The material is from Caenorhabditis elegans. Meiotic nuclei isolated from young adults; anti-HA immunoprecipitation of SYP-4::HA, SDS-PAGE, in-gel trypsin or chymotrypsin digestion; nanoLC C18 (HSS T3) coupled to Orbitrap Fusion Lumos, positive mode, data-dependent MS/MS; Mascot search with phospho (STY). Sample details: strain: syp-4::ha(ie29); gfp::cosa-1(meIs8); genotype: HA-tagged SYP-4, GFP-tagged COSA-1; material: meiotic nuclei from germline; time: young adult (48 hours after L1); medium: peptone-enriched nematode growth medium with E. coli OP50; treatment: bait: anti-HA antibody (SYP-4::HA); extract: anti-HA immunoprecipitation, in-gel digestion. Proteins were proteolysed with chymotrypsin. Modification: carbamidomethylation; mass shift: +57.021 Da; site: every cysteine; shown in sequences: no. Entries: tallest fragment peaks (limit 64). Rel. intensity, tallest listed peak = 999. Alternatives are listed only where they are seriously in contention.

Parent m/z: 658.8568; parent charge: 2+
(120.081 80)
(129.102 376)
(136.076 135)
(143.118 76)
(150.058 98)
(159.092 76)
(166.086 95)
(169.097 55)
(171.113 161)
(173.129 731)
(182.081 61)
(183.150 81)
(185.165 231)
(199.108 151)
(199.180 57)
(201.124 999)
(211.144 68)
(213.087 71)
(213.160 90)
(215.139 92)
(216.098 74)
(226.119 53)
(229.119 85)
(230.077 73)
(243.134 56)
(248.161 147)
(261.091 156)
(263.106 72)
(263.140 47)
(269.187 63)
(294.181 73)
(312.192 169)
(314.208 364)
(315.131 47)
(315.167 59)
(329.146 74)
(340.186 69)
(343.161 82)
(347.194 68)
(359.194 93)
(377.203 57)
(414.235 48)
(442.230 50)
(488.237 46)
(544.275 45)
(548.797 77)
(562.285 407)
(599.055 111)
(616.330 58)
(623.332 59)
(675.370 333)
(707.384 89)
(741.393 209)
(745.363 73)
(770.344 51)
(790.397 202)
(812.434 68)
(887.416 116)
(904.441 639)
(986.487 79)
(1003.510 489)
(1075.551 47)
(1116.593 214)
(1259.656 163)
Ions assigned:
y2 +TK: 248.16
y3 +E: 377.20
y5 +GQ: 562.29
y6 +I: 675.37
y7 +D: 790.40
y8 +N: 904.44
y9 +V: 1003.51
y10 +L: 1116.59
b2 +SL: 201.12
b3 +L: 314.21
y1-H2O: 129.10
y3-H2O: 359.19
y4-NH3: 488.24
y5-H2O: 544.28
y8-NH3: 887.42
y9-NH3: 986.49
a2: 173.13
IG-CO internal: 143.12
IG internal: 171.11
LV-CO internal: 185.17
LV internal: 213.16
DI internal: 229.12
ND internal: 230.08
GQE internal: 315.13
VND internal: 329.15
NDI internal: 343.16
LVND internal: 442.23
Top hit: SLLVNDIGQETK
Reliability: almost certain
Other candidates: nothing close
Modifications: none | Molecular formula: C56H97N15O21 | Monoisotopic mass: 1315.6983 Da | Precursor mass error: +0.5 ppm | Intensity explained: 67% | Bond coverage: 8 of 11 | Species: Caenorhabditis elegans | Peptide ends: one end was not made by the enzyme | Order not fixed by the main ion series: S1-L2, G8-Q9, T11-K12